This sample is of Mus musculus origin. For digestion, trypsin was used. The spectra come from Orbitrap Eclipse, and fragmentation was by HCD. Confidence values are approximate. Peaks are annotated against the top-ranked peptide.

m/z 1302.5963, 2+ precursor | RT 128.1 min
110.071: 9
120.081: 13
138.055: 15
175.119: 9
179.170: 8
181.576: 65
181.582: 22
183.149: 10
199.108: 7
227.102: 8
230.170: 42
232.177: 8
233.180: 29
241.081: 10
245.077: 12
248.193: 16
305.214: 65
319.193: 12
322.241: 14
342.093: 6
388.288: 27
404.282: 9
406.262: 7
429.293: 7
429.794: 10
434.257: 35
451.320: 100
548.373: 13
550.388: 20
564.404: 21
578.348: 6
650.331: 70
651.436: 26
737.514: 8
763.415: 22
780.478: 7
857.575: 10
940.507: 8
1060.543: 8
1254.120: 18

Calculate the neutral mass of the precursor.
In daltons, 2603.178, from (m/z − 1.00728) × 2.

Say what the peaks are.
451.32 (y_1 +K(tmtpro)); 564.40 (y_2 +L); 651.44 (y_3 +S); 780.48 (y_4 +E); 940.51 (y_5 +C(cam)); 434.26 (b_1 +(tmtpro)-E); 650.33 (b_3 +TD); 763.42 (b_4 +I); 1060.54 (b_7-H3PO4); 406.26 (a_1); 120.08 (imm(F)); 305.21 (whole tag)

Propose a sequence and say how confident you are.
(tmtpro)-ETDILS(ph)DDDEFC(cam)ESLK(tmtpro) (secure, 99%)